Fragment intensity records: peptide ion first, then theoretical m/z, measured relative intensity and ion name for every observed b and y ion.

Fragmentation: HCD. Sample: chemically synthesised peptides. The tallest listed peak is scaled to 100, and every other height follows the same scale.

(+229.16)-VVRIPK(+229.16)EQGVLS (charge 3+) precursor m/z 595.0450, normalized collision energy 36
106.050 22 y1
219.134 100 y2
292.708 78 b3++
329.239 39 b1
349.250 9 b4++
503.282 9 y5
576.405 9 b6++
640.926 35 b7++
678.414 4 y10++
704.956 65 b8++
727.948 30 y11++
733.466 91 b9++
783.001 96 b10++
839.543 9 b11++
1086.636 17 y8

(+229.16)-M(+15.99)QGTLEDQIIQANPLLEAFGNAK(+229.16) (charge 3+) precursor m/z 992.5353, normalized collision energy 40
376.276 98 y1
377.206 16 b1
447.313 59 y2
505.264 17 b2
561.356 39 y3
562.286 13 b3
618.377 100 y4
663.333 73 b4
765.446 71 y5
776.417 73 b5
836.483 66 y6
905.460 51 b6
965.525 39 y7
1020.487 45 b7
1078.609 28 y8
1148.546 92 b8
1191.693 6 y9
1261.630 29 b9
1288.746 26 y10
1374.714 13 b10

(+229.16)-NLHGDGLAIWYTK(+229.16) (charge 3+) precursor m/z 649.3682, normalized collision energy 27
297.682 1 b3++
376.276 11 y1
383.706 4 b5++
412.217 16 b6++
413.737 3 y4++
457.297 2 b2
468.759 35 b7++
477.323 30 y2
504.277 100 b8++
560.819 37 b9++
594.356 3 b3
640.387 47 y3
653.859 12 b10++
735.391 7 b11++
766.405 2 b5
823.426 1 b6
826.466 44 y4
936.510 4 b7
939.550 10 y5
1007.547 10 b8
1010.587 6 y6
1120.631 9 b9

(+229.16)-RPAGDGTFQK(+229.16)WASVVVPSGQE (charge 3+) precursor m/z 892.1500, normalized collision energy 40
148.060 8 y1
193.639 1 b1++
276.119 11 y2
333.140 8 y3
363.708 30 b5++
386.271 38 b1
392.219 2 b6++
420.173 9 y4
442.743 3 b7++
516.277 3 b8++
517.225 62 y5
580.307 7 b9++
611.383 3 b4
616.294 7 y6
726.410 57 b5
758.422 3 y12++
758.935 35 b10++
851.975 25 b11++
884.479 2 b7
887.494 41 b12++
931.010 100 b13++
980.544 61 b14++
1030.078 33 b15++
1031.547 2 b8
1079.612 6 b16++
1159.606 3 b9